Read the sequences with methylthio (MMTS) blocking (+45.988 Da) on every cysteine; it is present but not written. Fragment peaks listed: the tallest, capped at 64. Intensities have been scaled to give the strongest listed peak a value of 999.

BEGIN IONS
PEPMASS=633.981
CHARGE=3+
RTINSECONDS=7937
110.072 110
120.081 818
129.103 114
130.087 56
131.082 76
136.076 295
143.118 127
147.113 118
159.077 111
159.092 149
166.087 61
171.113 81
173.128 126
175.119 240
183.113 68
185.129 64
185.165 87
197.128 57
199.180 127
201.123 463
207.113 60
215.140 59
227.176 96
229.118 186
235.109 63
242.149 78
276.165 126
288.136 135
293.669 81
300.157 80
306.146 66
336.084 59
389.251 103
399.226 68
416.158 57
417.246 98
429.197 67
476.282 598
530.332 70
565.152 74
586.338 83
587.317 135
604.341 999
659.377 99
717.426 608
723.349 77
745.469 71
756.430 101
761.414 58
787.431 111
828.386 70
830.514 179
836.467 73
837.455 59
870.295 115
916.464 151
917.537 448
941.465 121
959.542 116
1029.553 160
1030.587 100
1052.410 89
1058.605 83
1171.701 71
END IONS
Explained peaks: {"y1 +R": 175.12, "y2 +T": 276.17, "y3 +I": 389.25, "y4 +S": 476.28, "y5 +Q": 604.34, "y6 +L": 717.43, "y7 +L": 830.51, "y8 +S": 917.54, "b2 +AS": 159.08, "b3 +F": 306.15, "b7": 870.30, "y5-H2O": 586.34, "y5-NH3": 587.32, "y5-H2O 2+": 293.67, "b3-H2O": 288.14, "b9-H2O": 1052.41, "a2": 131.08, "internal LS-CO": 173.13, "internal LS-H2O": 183.11, "internal IT-H2O": 197.13, "internal LL-CO": 199.18, "internal LS": 201.12, "internal SF-CO": 207.11, "internal IT": 215.14, "internal LL": 227.18, "internal DL": 229.12, "internal SF": 235.11, "internal LQ": 242.15, "internal CW": 336.08, "internal WND": 416.16, "internal CWND": 565.15, "imm F": 120.08, "imm W": 159.09}
Peptide call: ASFCWNDLSLLQSITR
Match confidence: strong, 90%
PTMs: only the fixed ones
Calculated mass: 1898.9019 Da
Bonds covered: 11 of 15
Source protein: 2-Hydroxyacid oxidase 2 (Hao2, Q07523)
Precursor neutral mass: 1898.921 Da
Order taken from the database: A1-S2, C4-D7

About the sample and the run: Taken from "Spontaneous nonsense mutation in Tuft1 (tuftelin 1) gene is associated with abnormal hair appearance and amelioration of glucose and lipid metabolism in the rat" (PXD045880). The specimen is from Rattus norvegicus. The sample: strain: BXH6 recombinant inbred; material: liver; genotype: Tuft1 nonsense mutant. Digested with trypsin. MS instrument: Orbitrap Exploris 480 | fragmentation: HCD.